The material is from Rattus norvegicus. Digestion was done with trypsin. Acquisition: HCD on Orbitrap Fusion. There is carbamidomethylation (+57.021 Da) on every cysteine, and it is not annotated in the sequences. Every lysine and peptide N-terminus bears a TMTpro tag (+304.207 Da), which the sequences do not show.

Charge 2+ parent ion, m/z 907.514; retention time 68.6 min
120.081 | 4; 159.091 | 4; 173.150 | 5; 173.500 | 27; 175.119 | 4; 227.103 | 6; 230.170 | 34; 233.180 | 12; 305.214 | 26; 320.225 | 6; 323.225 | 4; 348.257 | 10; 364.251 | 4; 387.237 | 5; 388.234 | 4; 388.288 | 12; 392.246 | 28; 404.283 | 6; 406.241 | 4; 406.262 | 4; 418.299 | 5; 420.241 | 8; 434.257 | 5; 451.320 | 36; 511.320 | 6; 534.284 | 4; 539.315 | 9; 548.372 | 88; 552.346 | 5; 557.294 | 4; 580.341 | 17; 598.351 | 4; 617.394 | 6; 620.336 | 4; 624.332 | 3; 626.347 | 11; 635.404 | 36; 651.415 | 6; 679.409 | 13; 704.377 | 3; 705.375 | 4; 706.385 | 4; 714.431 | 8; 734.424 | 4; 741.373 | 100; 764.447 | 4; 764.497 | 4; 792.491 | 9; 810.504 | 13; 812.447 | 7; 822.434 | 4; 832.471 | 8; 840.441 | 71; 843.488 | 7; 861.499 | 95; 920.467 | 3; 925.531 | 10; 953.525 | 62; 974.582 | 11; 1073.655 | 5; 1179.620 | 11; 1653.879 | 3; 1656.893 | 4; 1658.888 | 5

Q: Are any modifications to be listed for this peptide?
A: No modification to report.

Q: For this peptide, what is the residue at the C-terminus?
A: Lysine [K].

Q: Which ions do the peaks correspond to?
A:
| m/z | ion |
|---|---|
| 451.32 | y_1 |
| 548.37 | y_2 |
| 635.40 | y_3 |
| 764.45 | y_4 |
| 861.50 | y_5 |
| 974.58 | y_6 |
| 1073.66 | y_7 |
| 392.25 | b_1 |
| 539.32 | b_2 |
| 626.35 | b_3 |
| 741.37 | b_4 |
| 840.44 | b_5 |
| 953.53 | b_6 |
| 1179.62 | b_8 |
| 617.39 | y_3-H2O |
| 843.49 | y_5-H2O |
| 822.43 | b_5-H2O |
| 364.25 | a_1 |
| 511.32 | a_2 |
| 598.35 | a_3 |
| 812.45 | a_5 |
| 925.53 | a_6 |
| 227.10 | int. PE |
| 120.08 | Imm-F |
| 305.21 | intact tag |

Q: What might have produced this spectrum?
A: SFSDVLPESPK
Match confidence: 0.99